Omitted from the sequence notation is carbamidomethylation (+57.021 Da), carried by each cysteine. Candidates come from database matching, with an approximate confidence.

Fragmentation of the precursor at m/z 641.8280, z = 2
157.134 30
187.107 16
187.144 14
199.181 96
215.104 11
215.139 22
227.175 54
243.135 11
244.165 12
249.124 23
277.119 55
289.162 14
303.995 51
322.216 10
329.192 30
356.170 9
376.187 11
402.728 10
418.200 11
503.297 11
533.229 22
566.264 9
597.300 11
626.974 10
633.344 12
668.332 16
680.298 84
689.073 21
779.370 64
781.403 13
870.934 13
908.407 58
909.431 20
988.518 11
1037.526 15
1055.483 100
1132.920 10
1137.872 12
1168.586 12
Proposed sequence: LLFEVFDENR via the M+1 peak
Assignment confidence: 0.90
Modifications: none | Molecular formula: C59H88N14O18 | Theoretical neutral mass: 1280.6401 Da | Matched intensity: 58% | Bonds covered: 7 of 9 | Observed mass: 1281.641 Da (M+1 peak) | Order not fixed by the main ion series: N9-R10
Assignments:
- a2, 199.181
- b2, 227.175
- internal FE-CO, 249.124
- internal FE, 277.119
- y2, 289.162
- internal FEV, 376.187
- y3, 418.200
- y4, 533.229
- y5, 680.298
- y6, 779.370
- y7, 908.407
- y8, 1055.483

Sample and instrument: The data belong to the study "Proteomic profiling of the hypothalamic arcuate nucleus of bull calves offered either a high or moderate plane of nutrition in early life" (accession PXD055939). Material from Bos taurus was analysed. The sample: material: hypothalamic arcuate nucleus. Proteins were cut into peptides with trypsin. The peptide ions were fragmented by HCD; the mass spectrometer was Q Exactive HF.